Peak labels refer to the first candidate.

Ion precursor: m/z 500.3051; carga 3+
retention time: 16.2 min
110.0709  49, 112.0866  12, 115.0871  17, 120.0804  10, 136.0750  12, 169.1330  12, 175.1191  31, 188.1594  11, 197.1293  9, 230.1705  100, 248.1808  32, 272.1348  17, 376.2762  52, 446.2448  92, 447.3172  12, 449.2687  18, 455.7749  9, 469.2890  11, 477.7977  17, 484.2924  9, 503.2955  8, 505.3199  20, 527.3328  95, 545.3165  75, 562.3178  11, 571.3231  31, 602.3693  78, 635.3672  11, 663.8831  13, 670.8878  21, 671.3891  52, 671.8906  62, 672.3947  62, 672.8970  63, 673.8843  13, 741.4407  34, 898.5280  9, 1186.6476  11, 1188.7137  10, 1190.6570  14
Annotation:
- y1+ +K(+229.16), 376.28
- y2+ +Q(+0.98), 505.32
- y3+ +P, 602.37
- y6++ +PVR, 477.80
- y7++ +V, 527.33
- b2+ +(+229.16)-TD, 446.24
- b3+ +V, 545.32
- b5+ +PV, 741.44
- b6++ +R, 449.27
- b8++ +PQ(+0.98), 562.32
- y6-NH3++, 469.29
- internal VP-CO, 169.13
- internal VP, 197.13
- imm. R-NH3, 112.09
- tag ion, 230.17
First choice: (+229.16)-TDVPVRPQ(+0.98)K(+229.16) (prob. 99%)
PTMs: a TMT 6/10/11-plex tag on the N-terminus, deamidation on Q8 and a TMT 6/10/11-plex tag on K9
Theoretical neutral mass: 1497.8921 Da
Precursor mass error: +0.9 ppm
Share of listed intensity explained: 52%
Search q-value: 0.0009
Organism: Homo sapiens
Neutral mass: 1497.893 Da
Residues whose order the peaks leave open: T1-D2, P4-V5

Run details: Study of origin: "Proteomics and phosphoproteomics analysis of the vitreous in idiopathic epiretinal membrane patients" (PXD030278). The sample comes from Homo sapiens. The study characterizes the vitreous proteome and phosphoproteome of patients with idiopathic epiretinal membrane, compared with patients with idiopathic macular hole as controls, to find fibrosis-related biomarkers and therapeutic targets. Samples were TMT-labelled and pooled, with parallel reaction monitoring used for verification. Proteins were cut into peptides with trypsin. Tandem mass spectra were obtained on Orbitrap Exploris 480 by means of HCD fragmentation.